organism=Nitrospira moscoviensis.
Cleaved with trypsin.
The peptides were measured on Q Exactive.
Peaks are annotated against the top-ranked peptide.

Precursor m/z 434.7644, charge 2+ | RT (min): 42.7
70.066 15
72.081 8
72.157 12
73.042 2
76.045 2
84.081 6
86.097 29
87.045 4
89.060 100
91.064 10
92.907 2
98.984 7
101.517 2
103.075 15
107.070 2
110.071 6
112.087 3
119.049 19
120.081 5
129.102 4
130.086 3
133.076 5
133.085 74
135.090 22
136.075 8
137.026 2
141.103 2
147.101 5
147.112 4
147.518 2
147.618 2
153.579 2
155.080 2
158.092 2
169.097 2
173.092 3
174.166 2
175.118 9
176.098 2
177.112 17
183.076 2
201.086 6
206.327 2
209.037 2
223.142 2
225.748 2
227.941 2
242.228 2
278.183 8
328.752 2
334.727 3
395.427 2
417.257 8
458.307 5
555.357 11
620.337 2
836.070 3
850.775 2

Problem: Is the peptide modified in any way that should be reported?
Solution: No, nothing to report.

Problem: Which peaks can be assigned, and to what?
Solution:
mz,ion
175.118,y1 +R
458.307,y4 +AVL
555.357,y5 +P
278.183,y5²⁺
334.727,y6²⁺ +L
201.086,b2 +EA
158.092,y1-NH3
183.076,b2-H2O
173.092,a2
70.066,immonium P
72.081,immonium V
86.097,immonium L/I
112.087,immonium R-NH3

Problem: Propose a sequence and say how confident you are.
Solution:
1) EALPAVLR | 95%

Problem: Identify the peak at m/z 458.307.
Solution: The peak at m/z 458.307 is assigned to y4, which represents the last 4 residues (AVLR), charge 1+.

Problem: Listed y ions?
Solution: y1, y4, y5 and y6.

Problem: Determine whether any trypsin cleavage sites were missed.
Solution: Zero.

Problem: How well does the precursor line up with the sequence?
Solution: The computed m/z is 434.7662; the error is therefore -4.1 ppm.